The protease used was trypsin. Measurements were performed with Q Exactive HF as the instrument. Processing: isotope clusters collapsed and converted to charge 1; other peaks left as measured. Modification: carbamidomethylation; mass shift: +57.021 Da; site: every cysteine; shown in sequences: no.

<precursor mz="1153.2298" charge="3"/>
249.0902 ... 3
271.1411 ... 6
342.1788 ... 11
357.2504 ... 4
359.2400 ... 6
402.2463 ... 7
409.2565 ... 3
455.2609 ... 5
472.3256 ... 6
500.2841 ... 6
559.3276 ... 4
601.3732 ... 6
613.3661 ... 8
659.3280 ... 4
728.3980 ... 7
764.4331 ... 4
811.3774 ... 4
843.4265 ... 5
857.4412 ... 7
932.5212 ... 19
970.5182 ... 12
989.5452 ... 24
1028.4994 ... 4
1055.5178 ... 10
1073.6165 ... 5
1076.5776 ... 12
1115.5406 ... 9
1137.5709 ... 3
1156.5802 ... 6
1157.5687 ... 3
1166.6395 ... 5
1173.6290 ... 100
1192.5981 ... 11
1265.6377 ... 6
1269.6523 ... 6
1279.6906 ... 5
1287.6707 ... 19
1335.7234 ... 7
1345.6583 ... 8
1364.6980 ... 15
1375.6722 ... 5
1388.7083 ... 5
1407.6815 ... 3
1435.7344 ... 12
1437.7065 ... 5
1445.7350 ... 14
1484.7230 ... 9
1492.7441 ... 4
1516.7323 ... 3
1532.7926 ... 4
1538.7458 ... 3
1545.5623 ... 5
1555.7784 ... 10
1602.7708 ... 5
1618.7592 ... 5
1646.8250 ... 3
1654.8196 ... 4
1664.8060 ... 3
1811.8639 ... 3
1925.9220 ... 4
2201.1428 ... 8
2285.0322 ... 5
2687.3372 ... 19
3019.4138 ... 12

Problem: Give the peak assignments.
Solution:
y3+: 359.2400
y4+: 472.3256
y5+: 601.3732
y6+: 764.4331
y8+: 932.5212
y9+: 989.5452
y10+: 1076.5776
y11+: 1173.6290
y12+: 1287.6707
y13+: 1388.7083
y14+: 1445.7350
y15+: 1532.7926
y16+: 1646.8250
b3+: 271.1411
b4+: 342.1788
b5+: 455.2609
b11+: 1137.5709
b13+: 1265.6377
b14+: 1364.6980
b15+: 1435.7344
b16+: 1492.7441
b18+: 1664.8060
b19+: 1811.8639
b20+: 1925.9220
b24+: 2285.0322
y12-H2O+: 1269.6523

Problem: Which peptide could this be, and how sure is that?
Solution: GVNAIVLSMHDGAVAGGDFNSGTNPSGPAYELALR (99%)

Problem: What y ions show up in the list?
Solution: y3, y4, y5, y6, y8, y9, y10, y11, y12, y13, y14, y15 and y16.